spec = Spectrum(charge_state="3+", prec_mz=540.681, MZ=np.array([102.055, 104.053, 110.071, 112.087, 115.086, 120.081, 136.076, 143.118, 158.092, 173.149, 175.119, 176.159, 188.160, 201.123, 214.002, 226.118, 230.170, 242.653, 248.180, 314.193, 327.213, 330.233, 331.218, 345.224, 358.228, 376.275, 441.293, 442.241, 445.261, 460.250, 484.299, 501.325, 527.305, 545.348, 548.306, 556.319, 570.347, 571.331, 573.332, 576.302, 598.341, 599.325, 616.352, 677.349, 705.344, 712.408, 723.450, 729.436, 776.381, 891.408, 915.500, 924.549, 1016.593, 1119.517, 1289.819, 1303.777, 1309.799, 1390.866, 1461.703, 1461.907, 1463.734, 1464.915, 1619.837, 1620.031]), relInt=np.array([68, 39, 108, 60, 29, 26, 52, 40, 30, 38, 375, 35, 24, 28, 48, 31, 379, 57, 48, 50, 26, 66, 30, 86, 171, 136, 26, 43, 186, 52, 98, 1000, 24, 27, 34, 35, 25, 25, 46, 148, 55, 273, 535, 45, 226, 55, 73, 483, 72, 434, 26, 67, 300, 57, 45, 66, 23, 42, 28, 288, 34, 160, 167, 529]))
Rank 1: no peptide assigned
Precursor neutral mass: 1619.021 Da

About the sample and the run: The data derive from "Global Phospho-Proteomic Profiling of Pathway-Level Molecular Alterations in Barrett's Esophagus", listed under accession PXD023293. The sample comes from Homo sapiens. The sample: material: esophageal biopsy; multiplexed: Barrett's esophagus, paired adjacent normal and non-Barrett's control biopsies. Digest: trypsin. Instrument for these spectra: Q Exactive HF-X. Peaks come from MaxQuant's processed lists, in which most multiply charged fragments are given as 1+.